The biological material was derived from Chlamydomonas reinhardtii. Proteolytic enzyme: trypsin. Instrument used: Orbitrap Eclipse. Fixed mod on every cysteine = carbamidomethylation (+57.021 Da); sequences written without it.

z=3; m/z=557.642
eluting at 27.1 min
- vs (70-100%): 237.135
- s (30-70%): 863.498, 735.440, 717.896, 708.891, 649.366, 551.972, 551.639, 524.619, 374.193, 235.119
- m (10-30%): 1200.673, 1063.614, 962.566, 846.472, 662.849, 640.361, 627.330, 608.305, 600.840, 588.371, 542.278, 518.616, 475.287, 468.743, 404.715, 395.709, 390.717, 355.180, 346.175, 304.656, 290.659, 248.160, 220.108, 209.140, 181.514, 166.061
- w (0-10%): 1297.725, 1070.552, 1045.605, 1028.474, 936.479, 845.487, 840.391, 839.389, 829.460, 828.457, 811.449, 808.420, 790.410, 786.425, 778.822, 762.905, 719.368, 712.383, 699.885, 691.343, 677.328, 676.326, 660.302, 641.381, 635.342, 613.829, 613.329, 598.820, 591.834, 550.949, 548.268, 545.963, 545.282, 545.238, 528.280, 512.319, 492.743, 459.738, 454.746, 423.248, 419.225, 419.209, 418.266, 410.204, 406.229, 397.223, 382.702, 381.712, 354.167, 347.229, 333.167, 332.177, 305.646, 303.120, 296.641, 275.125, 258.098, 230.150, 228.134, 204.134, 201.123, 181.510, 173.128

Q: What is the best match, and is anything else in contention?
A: VHHPHTVQFLGAVTK
ID confidence: high, 99%

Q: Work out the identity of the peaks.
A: y4-NH3++ (201.123); a2 (209.140); VQ internal (228.134); y2-H2O (230.150); HP internal (235.119); b2 (237.135); y2 (248.160); HH internal (275.125); b5++ (304.656); b6-H2O++ (346.175); y3 (347.229); b6++ (355.180); b3 (374.193); b7-H2O++ (395.709); b7++ (404.715); y4 (418.266); y8-H2O++ (423.248); b8-H2O++ (459.738); b8++ (468.743); y5 (475.287); y14+++ (524.619); b9++ (542.278); prec-H2O+++ (551.639); prec-NH3+++ (551.972); y6 (588.371); y11-H2O++ (591.834); b10++ (598.820); y11++ (600.840); b5 (608.305); b11++ (627.330); y12-H2O++ (640.361); y12++ (649.366); b12++ (662.849); b6-H2O (691.343); y13-H2O++ (708.891); b13++ (712.383); y13++ (717.896); y7 (735.440); b14++ (762.905); y14++ (786.425); b7-H2O (790.410); b7 (808.420); y8-H2O (845.487); y8-NH3 (846.472); y8 (863.498); b8 (936.479); y9 (962.566); y10-H2O (1045.605); y10 (1063.614); y11 (1200.673); y12 (1297.725)
Probable co-eluting peptide: LRELQTSYQEGSAGK, 3+, precursor 556.29. Ions: y2 (204.134); y5 (419.225); b4 (512.319); y6 (548.268); y7 (676.326); b7 (828.457); y8 (839.389)